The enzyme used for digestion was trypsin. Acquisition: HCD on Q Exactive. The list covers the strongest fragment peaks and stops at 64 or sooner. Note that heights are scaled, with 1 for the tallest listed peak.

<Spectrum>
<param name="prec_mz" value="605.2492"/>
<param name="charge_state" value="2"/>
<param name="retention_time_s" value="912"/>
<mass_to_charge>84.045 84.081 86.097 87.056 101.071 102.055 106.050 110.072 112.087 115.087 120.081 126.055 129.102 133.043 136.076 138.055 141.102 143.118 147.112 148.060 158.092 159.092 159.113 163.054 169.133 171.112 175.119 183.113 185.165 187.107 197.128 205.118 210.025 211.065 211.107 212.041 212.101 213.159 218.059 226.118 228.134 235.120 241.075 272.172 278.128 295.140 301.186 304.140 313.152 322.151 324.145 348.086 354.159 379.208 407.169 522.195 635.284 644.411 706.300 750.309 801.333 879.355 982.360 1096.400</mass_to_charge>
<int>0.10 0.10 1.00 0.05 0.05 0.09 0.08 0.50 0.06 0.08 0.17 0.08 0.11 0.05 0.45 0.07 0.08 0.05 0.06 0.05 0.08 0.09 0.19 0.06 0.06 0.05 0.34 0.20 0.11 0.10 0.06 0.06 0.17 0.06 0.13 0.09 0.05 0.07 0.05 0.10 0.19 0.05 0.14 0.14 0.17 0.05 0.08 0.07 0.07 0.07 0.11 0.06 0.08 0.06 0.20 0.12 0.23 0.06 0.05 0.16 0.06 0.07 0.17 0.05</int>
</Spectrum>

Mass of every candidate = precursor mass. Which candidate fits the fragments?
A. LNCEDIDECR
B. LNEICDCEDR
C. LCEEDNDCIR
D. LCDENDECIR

The answer is A.

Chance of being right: 99%
Identified fragments: 86.097 is imm L/I; 175.119 is y1; 635.284 is y5; 407.169 is y3; 228.134 is b2; 982.360 is y8; 278.128 is y2; 750.309 is y6; 211.107 is b2-NH3; 522.195 is y4; 84.045 is imm E-H2O; 102.055 is imm E; 158.092 is y1-NH3; 879.355 is y7; 112.087 is imm R-NH3; 348.086 is CED internal; 87.056 is imm N; 1096.400 is y9